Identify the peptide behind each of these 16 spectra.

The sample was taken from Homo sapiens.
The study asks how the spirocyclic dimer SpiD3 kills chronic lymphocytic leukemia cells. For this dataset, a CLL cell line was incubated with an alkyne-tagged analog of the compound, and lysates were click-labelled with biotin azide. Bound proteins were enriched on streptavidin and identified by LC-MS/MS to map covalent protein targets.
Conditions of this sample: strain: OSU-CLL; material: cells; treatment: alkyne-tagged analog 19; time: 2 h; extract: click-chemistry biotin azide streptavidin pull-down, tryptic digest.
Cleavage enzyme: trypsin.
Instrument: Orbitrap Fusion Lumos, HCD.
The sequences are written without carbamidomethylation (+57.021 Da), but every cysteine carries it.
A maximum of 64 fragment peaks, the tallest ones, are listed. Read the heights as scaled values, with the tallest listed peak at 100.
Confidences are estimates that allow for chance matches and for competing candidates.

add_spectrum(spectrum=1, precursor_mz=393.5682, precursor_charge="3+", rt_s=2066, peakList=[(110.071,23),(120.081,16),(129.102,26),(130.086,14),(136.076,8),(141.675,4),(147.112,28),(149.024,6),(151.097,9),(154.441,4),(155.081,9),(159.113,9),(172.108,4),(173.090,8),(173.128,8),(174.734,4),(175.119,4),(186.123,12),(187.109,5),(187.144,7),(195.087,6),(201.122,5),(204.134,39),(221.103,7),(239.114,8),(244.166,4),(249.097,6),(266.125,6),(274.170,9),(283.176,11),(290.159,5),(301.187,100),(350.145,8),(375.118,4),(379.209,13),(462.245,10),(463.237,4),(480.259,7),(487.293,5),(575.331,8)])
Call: LQHTLVSVPGK
Assignment confidence: near certain
Formula: C53H91N15O15
Precursor error: +0.7 ppm
Observed mass: 1177.683 Da
Explained peaks:
ion	m/z
imm. H	110.071
y1-H2O	129.102
y1-NH3	130.086
y1	147.112
y3^2	151.097
internal PG	155.081
y2-H2O	186.123
y2-NH3	187.109
y2	204.134
internal HT-H2O	221.103
internal HT	239.114
internal QH	266.125
y3-H2O	283.176
y3	301.187
b3	379.209
b4-H2O	462.245
b4-NH3	463.237
b4	480.259
y5	487.293
b5-H2O	575.331

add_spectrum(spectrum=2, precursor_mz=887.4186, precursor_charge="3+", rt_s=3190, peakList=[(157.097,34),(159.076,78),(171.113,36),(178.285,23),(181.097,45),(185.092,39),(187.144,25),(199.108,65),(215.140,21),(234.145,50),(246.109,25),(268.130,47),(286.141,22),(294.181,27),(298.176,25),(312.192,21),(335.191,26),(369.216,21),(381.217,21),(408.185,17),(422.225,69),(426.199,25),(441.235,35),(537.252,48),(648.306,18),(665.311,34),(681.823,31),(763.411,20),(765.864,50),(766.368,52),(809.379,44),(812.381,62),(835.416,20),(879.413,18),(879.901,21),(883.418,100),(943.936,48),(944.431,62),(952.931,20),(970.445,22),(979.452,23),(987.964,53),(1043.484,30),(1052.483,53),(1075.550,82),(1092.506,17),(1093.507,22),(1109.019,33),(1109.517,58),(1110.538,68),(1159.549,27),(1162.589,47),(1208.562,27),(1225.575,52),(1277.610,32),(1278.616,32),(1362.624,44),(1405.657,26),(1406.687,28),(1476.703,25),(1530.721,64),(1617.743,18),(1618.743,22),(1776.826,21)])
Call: SASPTIEAQGTSPAHDNIAFQDSTSK
Assignment confidence: near certain
Formula: C111H174N32O44
Precursor error: -0.8 ppm
Observed mass: 2659.234 Da
Explained peaks:
ion	m/z
internal SP-CO	157.097
b2	159.076
internal PT-CO	171.113
internal PT-H2O	181.097
internal SP	185.092
internal TI-CO	187.144
internal PT	199.108
internal TI	215.140
y2	234.145
b3	246.109
internal SPT-H2O	268.130
internal SPT	286.141
internal PTI-H2O	294.181
internal PTI	312.192
y3	335.191
y4	422.225
b5-H2O	426.199
internal PTIE	441.235
y5	537.252
internal PAHDNI	648.306
y6	665.311
y12^2	681.823
y14^2	765.864
y14^2 isotope	766.368
y15^2	809.379
y7	812.381
y17-H2O^2	879.413
y17-NH3^2	879.901
y8	883.418
y18-NH3^2	943.936
y18-NH3^2 isotope	944.431
y19-NH3^2	979.452
y19^2	987.964
y20^2	1052.483
y10-NH3	1093.507
y21^2	1109.019
y21^2 isotope	1109.517
y10	1110.538
y22^2	1159.549
y11	1225.575
y12	1362.624
y14	1530.721
y15	1617.743
y15 isotope	1618.743

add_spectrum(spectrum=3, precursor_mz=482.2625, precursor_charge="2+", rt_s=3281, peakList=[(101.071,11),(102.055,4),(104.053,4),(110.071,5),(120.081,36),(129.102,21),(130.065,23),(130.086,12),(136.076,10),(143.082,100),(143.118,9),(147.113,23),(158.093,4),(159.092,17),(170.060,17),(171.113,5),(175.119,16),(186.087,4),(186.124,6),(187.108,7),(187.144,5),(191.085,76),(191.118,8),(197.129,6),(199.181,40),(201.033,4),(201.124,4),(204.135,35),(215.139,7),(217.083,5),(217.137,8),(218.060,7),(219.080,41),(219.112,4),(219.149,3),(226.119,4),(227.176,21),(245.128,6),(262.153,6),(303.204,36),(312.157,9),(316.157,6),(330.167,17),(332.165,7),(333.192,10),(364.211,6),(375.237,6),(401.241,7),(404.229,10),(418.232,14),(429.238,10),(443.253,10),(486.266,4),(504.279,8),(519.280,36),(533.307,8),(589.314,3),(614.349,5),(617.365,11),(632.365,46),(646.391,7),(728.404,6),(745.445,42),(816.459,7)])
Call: SMILTDVGK
Assignment confidence: near certain
Formula: C41H74N10O14S
Precursor error: -0.2 ppm
Observed mass: 962.510 Da
Explained peaks:
ion	m/z
imm. M	104.053
y1-H2O	129.102
y1-NH3	130.086
y1	147.113
y2-H2O	186.124
y2-NH3	187.108
internal LT-CO	187.144
a2	191.085
internal LT-H2O	197.129
internal IL-CO	199.181
y2	204.135
internal LT	215.139
internal TD	217.083
b2	219.080
internal IL	227.176
y3	303.204
internal LTD-H2O	312.157
internal LTD	330.167
b3	332.165
y4	418.232
internal LTDV	429.238
internal ILTD	443.253
y5	519.280
y6-H2O	614.349
y6	632.365
y7	745.445

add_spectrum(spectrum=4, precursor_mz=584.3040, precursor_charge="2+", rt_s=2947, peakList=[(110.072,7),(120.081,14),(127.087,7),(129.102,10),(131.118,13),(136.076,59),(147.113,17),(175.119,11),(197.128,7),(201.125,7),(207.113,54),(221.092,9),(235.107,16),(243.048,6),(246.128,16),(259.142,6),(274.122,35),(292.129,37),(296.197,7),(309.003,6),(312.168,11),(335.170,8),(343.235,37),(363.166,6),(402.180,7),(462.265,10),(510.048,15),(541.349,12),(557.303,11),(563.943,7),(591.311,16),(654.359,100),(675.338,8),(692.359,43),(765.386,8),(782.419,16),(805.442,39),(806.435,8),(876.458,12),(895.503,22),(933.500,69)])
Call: AYGALTESVTR
Assignment confidence: near certain
Formula: C50H82N14O18
Precursor error: +0.3 ppm
Observed mass: 1166.593 Da
Explained peaks:
ion	m/z
imm. Y	136.076
y1	175.119
internal VT	201.125
a2	207.113
internal YG	221.092
b2	235.107
y2-NH3	259.142
b3-H2O	274.122
b3	292.129
a4	335.170
b4	363.166
y4	462.265
y5	591.311
y6	692.359
y7	805.442
y9	933.500

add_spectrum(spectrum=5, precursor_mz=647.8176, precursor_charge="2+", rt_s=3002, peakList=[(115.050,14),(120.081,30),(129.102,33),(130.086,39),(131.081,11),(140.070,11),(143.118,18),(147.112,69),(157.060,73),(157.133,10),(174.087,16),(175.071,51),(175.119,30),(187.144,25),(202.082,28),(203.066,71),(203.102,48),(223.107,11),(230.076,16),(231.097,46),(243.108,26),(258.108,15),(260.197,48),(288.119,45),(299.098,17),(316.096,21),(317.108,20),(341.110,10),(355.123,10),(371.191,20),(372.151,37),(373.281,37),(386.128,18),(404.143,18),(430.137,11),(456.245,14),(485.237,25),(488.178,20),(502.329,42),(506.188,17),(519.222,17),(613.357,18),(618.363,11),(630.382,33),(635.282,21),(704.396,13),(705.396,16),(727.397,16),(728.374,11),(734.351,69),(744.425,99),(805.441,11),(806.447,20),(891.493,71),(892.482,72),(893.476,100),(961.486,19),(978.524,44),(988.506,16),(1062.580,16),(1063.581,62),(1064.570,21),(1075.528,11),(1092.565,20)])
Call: SDNSFNQELLK
Assignment confidence: near certain
Formula: C55H87N15O21
Precursor error: +0.4 ppm
Observed mass: 1293.621 Da
Explained peaks:
ion	m/z
imm. F	120.081
y1-H2O	129.102
y1-NH3	130.086
y1	147.112
internal NS-CO	174.087
a2	175.071
internal NS	202.082
b2	203.066
internal DN	230.076
internal NQ	243.108
internal QE	258.108
y2	260.197
b3-H2O	299.098
b3	317.108
internal QEL	371.191
internal NQE	372.151
y3	373.281
b4-H2O	386.128
b4	404.143
internal NQEL	485.237
y4	502.329
internal FNQE	519.222
y5-NH3	613.357
y5	630.382
y6-NH3	727.397
y6	744.425
y7	891.493
y8	978.524
y9	1092.565

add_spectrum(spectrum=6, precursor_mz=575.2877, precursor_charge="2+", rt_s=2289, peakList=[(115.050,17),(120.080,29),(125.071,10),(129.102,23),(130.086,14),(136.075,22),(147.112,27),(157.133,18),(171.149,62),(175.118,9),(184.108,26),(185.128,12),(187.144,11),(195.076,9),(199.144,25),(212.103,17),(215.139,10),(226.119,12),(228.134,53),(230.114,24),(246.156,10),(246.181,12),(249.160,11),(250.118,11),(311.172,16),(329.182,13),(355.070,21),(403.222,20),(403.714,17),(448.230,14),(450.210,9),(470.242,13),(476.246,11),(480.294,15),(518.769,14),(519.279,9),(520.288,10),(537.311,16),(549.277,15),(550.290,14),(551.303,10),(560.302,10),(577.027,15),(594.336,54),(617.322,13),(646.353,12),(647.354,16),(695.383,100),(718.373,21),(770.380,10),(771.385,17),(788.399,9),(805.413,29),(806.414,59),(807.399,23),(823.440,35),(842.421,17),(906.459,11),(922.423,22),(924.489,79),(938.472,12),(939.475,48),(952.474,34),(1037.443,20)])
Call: NPPAGYFQQK
Assignment confidence: very likely
Formula: C53H76N14O15
Precursor error: -0.5 ppm
Observed mass: 1148.561 Da
Explained peaks:
ion	m/z
imm. F	120.080
y1-H2O	129.102
y1-NH3	130.086
imm. Y	136.075
y1	147.112
a2	184.108
b2-NH3	195.076
b2	212.103
y6	770.380
y8	938.472

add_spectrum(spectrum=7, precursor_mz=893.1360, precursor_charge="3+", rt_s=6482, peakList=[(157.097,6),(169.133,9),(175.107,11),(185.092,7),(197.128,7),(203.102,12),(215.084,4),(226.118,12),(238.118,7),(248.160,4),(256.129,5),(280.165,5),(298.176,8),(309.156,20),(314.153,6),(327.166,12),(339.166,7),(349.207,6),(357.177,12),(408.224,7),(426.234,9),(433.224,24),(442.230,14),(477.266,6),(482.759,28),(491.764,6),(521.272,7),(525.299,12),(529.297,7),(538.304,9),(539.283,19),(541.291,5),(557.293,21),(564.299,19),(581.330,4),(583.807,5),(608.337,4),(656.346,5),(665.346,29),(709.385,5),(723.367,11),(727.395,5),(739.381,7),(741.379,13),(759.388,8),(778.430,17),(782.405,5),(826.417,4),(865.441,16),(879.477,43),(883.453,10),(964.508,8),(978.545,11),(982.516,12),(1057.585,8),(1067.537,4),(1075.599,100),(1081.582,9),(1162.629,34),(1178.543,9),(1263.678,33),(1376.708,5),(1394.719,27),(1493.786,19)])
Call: TTPSATSLPQTVVMTSPVTLTSQTTK
Assignment confidence: near certain
Formula: C114H197N29O42S
Precursor error: -1.1 ppm
Observed mass: 2676.386 Da
Explained peaks:
ion	m/z
internal PV-CO	169.133
y3^2	175.107
b2-H2O	185.092
internal PV	197.128
b2	203.102
internal PQ	226.118
internal PSA-H2O	238.118
y2	248.160
internal PSA	256.129
internal SLP-H2O	280.165
internal SLP	298.176
internal PQT-H2O	309.156
internal PQT	327.166
y3	349.207
internal TPSA	357.177
internal SLPQ	426.234
y4	477.266
internal PQTVV	525.299
y10-H2O^2	529.297
y10^2	538.304
internal PSATSL	557.293
y5	564.299
internal PQTVVM	656.346
y6	665.346
b8-H2O	741.379
b8	759.388
y7	778.430
y8	879.477
y9	978.545
y10-H2O	1057.585
b11-H2O	1067.537
y10	1075.599
y11	1162.629
y12	1263.678
y13-H2O	1376.708
y13	1394.719
y14	1493.786

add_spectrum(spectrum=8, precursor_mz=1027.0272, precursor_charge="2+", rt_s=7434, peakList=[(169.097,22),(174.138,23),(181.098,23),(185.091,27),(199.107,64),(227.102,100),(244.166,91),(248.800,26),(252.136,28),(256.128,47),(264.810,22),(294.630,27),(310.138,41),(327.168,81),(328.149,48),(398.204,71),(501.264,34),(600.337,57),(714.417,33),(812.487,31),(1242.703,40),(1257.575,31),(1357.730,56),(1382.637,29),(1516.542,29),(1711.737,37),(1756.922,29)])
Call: EPAPETADGPYLVIVEQPK
Assignment confidence: very likely
Formula: C93H145N21O31
Precursor error: -0.8 ppm
Observed mass: 2052.040 Da
Explained peaks:
ion	m/z
internal PA	169.097
a2	199.107
b2	227.102
y2	244.166
internal PET-H2O	310.138
internal PET	328.149
y4	501.264
y5	600.337
y7	812.487
y11	1242.703
y12	1357.730

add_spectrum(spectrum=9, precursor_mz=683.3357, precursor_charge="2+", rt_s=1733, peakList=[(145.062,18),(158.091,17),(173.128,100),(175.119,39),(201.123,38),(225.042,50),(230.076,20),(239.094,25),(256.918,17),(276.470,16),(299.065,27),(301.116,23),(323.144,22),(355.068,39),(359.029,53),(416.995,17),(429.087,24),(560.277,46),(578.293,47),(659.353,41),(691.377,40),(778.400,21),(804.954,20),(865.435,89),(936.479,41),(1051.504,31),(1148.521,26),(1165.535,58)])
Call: SINDASSISTSQR
Assignment confidence: near certain
Formula: C53H92N18O24
Precursor error: +2.7 ppm
Observed mass: 1364.657 Da
Explained peaks:
ion	m/z
y1-NH3	158.091
a2	173.128
y1	175.119
b2	201.123
internal ND	230.076
internal NDA	301.116
y5-H2O	560.277
y5	578.293
y6	691.377
y7	778.400
y8	865.435
y9	936.479
y10	1051.504
y11-NH3	1148.521
y11	1165.535

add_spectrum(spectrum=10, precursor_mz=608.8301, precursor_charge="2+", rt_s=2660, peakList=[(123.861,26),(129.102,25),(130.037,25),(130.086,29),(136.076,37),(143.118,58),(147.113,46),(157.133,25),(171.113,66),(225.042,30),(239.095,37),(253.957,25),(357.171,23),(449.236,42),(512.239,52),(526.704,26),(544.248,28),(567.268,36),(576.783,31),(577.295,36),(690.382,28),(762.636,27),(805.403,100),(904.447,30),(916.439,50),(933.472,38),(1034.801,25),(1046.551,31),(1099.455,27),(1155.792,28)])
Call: VALQDLQTNSK
Assignment confidence: near certain
Formula: C51H89N15O19
Precursor error: -0.2 ppm
Observed mass: 1215.646 Da
Explained peaks:
ion	m/z
y1-H2O	129.102
y1-NH3	130.086
a2	143.118
y1	147.113
b2	171.113
y4	449.236
y5	577.295
y6	690.382
y7	805.403
y8-NH3	916.439
y8	933.472
y9	1046.551

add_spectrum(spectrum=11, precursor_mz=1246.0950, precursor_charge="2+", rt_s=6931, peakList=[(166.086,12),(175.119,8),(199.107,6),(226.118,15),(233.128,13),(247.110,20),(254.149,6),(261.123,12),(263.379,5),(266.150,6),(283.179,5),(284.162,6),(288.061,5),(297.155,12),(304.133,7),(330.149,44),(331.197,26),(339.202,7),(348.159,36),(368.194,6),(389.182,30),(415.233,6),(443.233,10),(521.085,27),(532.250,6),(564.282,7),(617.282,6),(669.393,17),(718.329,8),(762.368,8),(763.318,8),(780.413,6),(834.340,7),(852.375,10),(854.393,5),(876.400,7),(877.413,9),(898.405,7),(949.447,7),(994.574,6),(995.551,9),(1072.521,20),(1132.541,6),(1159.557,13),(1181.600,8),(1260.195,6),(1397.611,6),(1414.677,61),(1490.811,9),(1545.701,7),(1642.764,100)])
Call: VM(+15.99)TIPYQPMPASSPVICAGGQDR
Assignment confidence: near certain
Formula: C106H171N29O34S3
Precursor error: +2.0 ppm
Observed mass: 2490.175 Da
Explained peaks:
ion	m/z
y1	175.119
internal QP	226.118
internal PY-CO	233.128
b2	247.110
internal PY	261.123
b3-CH4SO	284.162
b3-H2O	330.149
b3	348.159
internal PYQ	389.182
b4-H2O	443.233
y5	532.250
y7	763.318
y8	876.400
y17-NH3^2	877.413
y10	1072.521
y11	1159.557
b11-CH4SO	1181.600
y14	1414.677
y15	1545.701
y16	1642.764

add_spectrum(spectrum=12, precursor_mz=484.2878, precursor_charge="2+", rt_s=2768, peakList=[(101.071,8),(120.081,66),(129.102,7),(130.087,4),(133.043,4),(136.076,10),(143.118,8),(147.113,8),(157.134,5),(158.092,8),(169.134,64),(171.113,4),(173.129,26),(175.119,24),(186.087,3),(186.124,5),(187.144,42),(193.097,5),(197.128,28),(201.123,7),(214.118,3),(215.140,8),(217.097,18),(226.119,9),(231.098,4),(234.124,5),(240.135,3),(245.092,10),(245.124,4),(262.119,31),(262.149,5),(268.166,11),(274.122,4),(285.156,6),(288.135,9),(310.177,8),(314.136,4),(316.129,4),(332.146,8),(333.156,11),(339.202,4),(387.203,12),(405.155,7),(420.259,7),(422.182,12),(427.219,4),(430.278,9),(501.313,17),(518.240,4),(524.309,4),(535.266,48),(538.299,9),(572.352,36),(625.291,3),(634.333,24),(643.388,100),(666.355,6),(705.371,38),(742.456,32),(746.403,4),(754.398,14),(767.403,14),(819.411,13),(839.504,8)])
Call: GAPVAAAALAR
Assignment confidence: near certain
Formula: C42H74N14O12
Precursor error: -0.0 ppm
Observed mass: 966.561 Da
Explained peaks:
ion	m/z
a2	101.071
y1-NH3	158.092
y1	175.119
internal AAA	214.118
b3	226.119
internal APV	268.166
internal AAAA	285.156
internal APVA	339.202
y9^2	420.259
y4	430.278
y5	501.313
b7	538.299
y6	572.352
y7	643.388
y8	742.456
y9	839.504

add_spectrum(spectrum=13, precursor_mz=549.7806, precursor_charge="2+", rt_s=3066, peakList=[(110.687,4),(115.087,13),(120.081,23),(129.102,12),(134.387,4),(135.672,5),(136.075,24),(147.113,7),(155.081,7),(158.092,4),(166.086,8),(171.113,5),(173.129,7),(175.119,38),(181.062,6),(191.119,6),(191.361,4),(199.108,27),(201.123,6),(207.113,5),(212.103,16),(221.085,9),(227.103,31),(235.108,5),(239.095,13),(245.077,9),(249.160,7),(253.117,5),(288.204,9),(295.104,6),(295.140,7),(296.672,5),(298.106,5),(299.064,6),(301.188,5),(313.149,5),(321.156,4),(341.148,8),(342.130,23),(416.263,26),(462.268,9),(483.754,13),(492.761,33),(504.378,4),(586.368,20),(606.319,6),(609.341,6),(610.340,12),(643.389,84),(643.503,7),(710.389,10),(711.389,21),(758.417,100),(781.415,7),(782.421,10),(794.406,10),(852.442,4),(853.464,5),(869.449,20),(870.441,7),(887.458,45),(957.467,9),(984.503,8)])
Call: GGPEDGGLGALR
Assignment confidence: near certain
Formula: C45H75N15O17
Precursor error: +0.1 ppm
Observed mass: 1097.547 Da
Explained peaks:
ion	m/z
internal GP	155.081
y1-NH3	158.092
internal GL	171.113
y1	175.119
internal PE-CO	199.108
b3	212.103
internal PE	227.103
internal ED	245.077
y2	288.204
a4	313.149
b4	341.148
internal PED	342.130
y4	416.263
y10-H2O^2	483.754
y10^2	492.761
y6	586.368
y7	643.389
y8	758.417
y9-H2O	869.449
y9-NH3	870.441
y9	887.458
y10	984.503

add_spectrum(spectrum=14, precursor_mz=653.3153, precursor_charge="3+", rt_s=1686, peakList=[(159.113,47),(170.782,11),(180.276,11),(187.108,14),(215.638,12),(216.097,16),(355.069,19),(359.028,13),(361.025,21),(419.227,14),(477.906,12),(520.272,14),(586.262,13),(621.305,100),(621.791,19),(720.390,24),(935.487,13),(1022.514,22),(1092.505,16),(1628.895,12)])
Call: SVSSQSSSSVSSQVTTAGSGK
Assignment confidence: very likely
Formula: C76H132N24O36
Precursor error: +0.2 ppm
Observed mass: 1956.924 Da
Explained peaks:
ion	m/z
a2	159.113
b2	187.108
internal AGS	216.097
y5	419.227
y6	520.272
y8	720.390
y10	935.487
y11	1022.514

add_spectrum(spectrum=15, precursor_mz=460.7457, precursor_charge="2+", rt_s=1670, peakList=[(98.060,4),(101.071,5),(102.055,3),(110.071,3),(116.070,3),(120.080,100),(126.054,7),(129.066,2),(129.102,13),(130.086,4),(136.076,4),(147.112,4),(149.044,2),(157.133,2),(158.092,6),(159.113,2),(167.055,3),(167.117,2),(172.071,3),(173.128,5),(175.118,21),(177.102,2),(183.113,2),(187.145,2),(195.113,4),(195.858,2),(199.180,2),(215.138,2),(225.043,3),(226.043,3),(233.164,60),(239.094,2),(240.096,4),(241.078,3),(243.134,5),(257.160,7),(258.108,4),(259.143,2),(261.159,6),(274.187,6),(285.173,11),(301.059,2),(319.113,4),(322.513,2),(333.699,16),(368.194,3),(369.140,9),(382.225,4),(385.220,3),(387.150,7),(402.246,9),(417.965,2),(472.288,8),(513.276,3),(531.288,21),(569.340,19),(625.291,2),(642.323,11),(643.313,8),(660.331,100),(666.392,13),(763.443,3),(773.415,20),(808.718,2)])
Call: FIEEQVR
Assignment confidence: near certain
Formula: C41H65N11O13
Precursor error: +0.6 ppm
Observed mass: 919.477 Da
Explained peaks:
ion	m/z
imm. Q	101.071
imm. E	102.055
imm. F	120.080
y1-NH3	158.092
y1	175.118
internal IE-CO	215.138
a2	233.164
internal EQ-H2O	240.096
internal IE	243.134
y2-NH3	257.160
internal EQ	258.108
b2	261.159
y2	274.187
internal EEQ-H2O	369.140
y3-NH3	385.220
internal EEQ	387.150
y3	402.246
y4-H2O	513.276
y4	531.288
y5-H2O	642.323
y5	660.331
y6	773.415

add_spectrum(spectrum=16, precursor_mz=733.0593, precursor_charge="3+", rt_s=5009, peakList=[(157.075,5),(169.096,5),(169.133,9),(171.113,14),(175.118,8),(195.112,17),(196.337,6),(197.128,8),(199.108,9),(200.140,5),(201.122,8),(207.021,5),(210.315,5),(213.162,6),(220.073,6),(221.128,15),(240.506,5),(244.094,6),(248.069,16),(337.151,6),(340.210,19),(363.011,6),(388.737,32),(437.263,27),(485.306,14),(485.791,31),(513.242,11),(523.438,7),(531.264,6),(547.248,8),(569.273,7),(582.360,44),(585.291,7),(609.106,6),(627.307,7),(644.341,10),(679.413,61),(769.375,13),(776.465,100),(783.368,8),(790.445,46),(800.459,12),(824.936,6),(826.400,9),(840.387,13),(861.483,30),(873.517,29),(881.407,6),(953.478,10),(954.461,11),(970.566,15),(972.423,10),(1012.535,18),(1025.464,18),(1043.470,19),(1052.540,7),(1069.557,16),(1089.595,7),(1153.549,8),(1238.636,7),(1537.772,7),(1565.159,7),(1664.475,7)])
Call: SGGSAGGLAEGAGALAPPPPPPQIK
Assignment confidence: very likely
Formula: C97H157N27O31
Precursor error: +1.0 ppm
Observed mass: 2196.156 Da
Explained peaks:
ion	m/z
internal AP	169.096
internal GL	171.113
internal PP	195.112
y6^2	340.210
y7^2	388.737
y8^2	437.263
y4	485.306
y9^2	485.791
y5	582.360
y6	679.413
y7	776.465
y8	873.517
y9	970.566
b14-H2O	1025.464
b14	1043.470